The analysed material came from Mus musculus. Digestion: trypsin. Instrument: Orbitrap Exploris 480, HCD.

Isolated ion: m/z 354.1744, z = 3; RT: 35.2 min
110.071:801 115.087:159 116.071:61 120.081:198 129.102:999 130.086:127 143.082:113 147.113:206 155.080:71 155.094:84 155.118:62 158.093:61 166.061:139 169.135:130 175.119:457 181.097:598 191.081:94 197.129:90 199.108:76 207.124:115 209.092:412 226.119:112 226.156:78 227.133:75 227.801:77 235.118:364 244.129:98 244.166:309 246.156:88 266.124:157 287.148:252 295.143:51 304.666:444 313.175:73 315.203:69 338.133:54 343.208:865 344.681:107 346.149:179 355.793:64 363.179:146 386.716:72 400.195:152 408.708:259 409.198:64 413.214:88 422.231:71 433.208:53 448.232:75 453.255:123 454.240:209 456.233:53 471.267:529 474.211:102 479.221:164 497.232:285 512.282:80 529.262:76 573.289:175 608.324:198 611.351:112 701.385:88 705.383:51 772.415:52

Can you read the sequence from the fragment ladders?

The precursor ion at m/z 354.1744 carries charge 3+, so its neutral mass is 1059.501 Da.

y series, read from the C-terminus, starting from water plus a proton (19.018):
y1 175.119: +156.101 = R
y2 246.156: +71.037 = A
y3 343.208: +97.052 = P
y4 471.267: +128.059 = Q
y5 608.324: +137.057 = H
y6 705.383: +97.059 = P
Gap between the last y ion and the whole peptide (MH+): 355.13 = residues left unassigned

These singly charged ions give only part of the sequence: [355.13]PHQPAR.

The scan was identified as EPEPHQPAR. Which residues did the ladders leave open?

EPE weighs 355.138, for the gap of 355.13.
Peptide mass: 1059.510 Da (calculated).

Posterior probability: 0.90
Assignments: y1 175.119; y2 246.156; y3 343.208; y4 471.267; y5 608.324; y5(2+) 304.666; y6 705.383; y1-NH3 158.093; y4-H2O 453.255; y4-NH3 454.240; y6-NH3(2+) 344.681; y7-H2O(2+) 408.708; y7-NH3(2+) 409.198; b2-H2O 209.092; b3-H2O 338.133; a2 199.108; internal PHQ 363.179; H immonium 110.071